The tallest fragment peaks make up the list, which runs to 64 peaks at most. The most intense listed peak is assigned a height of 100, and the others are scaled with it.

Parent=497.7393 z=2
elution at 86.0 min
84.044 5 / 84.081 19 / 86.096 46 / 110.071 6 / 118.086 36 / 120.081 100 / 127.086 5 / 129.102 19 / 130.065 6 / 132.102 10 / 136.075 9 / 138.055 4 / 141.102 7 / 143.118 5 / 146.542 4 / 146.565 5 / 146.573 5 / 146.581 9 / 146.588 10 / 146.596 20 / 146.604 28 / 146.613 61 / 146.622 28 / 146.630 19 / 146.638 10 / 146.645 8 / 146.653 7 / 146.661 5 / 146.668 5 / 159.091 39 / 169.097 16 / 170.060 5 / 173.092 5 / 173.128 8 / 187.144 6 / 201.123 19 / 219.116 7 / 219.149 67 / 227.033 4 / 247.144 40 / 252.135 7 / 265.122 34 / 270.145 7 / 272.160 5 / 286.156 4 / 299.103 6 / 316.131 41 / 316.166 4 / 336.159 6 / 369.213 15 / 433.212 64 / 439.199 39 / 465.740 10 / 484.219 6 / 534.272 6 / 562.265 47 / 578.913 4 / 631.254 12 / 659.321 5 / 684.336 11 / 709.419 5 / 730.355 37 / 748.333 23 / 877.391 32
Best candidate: FVWEPAM[Oxidation]V
ID confidence: almost certain
Theoretical neutral mass: 993.4630 Da | Error: +1.1 ppm | Intensity explained: 59% | Bond coverage: 5 of 7 | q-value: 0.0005 | Source protein: T-complex protein 1 subunit eta (CCT7, Q99832) | Protein positions: 491-498 | Taxon: Homo sapiens | Measured neutral mass: 993.464 Da
Matched peaks:
84.044 5 (imm(E-H2O)) / 84.081 19 (?) / 86.096 46 (?) / 110.071 6 (?) / 118.086 36 (y1) / 120.081 100 (imm(F)) / 127.086 5 (?) / 129.102 19 (?) / 130.065 6 (?) / 132.102 10 (?) / 136.075 9 (?) / 138.055 4 (?) / 141.102 7 (int(PA-CO)) / 143.118 5 (?) / 146.542 4 (?) / 146.565 5 (?) / 146.573 5 (?) / 146.581 9 (?) / 146.588 10 (?) / 146.596 20 (?) / 146.604 28 (?) / 146.613 61 (?) / 146.622 28 (?) / 146.630 19 (?) / 146.638 10 (?) / 146.645 8 (?) / 146.653 7 (?) / 146.661 5 (?) / 146.668 5 (?) / 159.091 39 (imm(W)) / 169.097 16 (int(PA)) / 170.060 5 (?) / 173.092 5 (?) / 173.128 8 (?) / 187.144 6 (?) / 201.123 19 (y2-CH4SO) / 219.116 7 (?) / 219.149 67 (a2) / 227.033 4 (?) / 247.144 40 (b2) / 252.135 7 (?) / 265.122 34 (y2) / 270.145 7 (?) / 272.160 5 (y3-CH4SO) / 286.156 4 (int(VW)) / 299.103 6 (?) / 316.131 41 (int(WE)) / 316.166 4 (?) / 336.159 6 (y3) / 369.213 15 (y4-CH4SO) / 433.212 64 (y4) / 439.199 39 (?) / 465.740 10 (precursor-CH4SO++) / 484.219 6 (int(WEPA)) / 534.272 6 (a4) / 562.265 47 (b4) / 578.913 4 (?) / 631.254 12 (?) / 659.321 5 (b5) / 684.336 11 (y6-CH4SO) / 709.419 5 (?) / 730.355 37 (b6) / 748.333 23 (y6) / 877.391 32 (b7)

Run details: This one is from Homo sapiens. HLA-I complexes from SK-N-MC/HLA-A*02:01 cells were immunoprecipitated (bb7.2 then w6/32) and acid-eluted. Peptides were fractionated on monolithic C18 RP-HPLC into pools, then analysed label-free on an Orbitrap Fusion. Recorded for this sample: run type: fraction series; strain: SK-N-MC expressing HLA-A*02:01; material: cells; health: Ewing sarcoma; treatment: interferon gamma; dose: 100 IU/mL; time: 24 h; extract: HLA class I peptides (bb7.2 immunoprecipitation); fraction: 10. The workflow contained no protease digestion step. Spectra from Orbitrap Fusion, fragmentation method HCD.